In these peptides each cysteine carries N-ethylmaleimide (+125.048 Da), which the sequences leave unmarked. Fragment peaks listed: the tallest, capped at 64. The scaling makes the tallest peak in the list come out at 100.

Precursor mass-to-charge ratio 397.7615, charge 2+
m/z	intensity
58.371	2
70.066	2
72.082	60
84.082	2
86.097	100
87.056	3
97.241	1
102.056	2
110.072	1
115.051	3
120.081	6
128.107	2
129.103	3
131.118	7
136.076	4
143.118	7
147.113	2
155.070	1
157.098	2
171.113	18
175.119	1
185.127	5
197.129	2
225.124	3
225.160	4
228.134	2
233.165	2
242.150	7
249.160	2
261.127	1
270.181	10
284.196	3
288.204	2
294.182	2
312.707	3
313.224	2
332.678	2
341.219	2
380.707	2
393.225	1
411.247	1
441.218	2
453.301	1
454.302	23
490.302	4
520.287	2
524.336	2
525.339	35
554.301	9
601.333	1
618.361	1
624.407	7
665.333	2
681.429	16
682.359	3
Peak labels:
185.127  y1+ +R(+10.01)
284.196  y2+ +V
454.302  y4+ +GL
525.339  y5+ +A
624.407  y6+ +V
312.707  y6++
681.429  y7+ +G
171.113  b2+ +LG
270.181  b3+ +V
341.219  b4+ +A
143.118  a2+
313.224  a4+
129.103  internal GV-CO
157.098  internal GV
228.134  internal GVA
242.150  internal AGL
72.082  imm V
86.097  imm L/I
Candidate peptides: {"LGVAGLVR(+10.01)": 0.99}
Formula: C29[13C]6H65N7[15N]4O9 | Error: +4.4 ppm | Explained intensity: 77% | Bond coverage: 6 of 7 | Order taken from the database: G5-L6

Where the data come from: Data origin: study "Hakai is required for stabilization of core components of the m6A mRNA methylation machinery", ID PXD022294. The sample material stems from Drosophila melanogaster. Sample details: strain: S2R+; material: cells; silac mix: Hakai knockdown (heavy) vs lacZ control knockdown (light), forward. Protein digestion was performed with trypsin. The spectra come from Q Exactive Plus, and fragmentation was by HCD.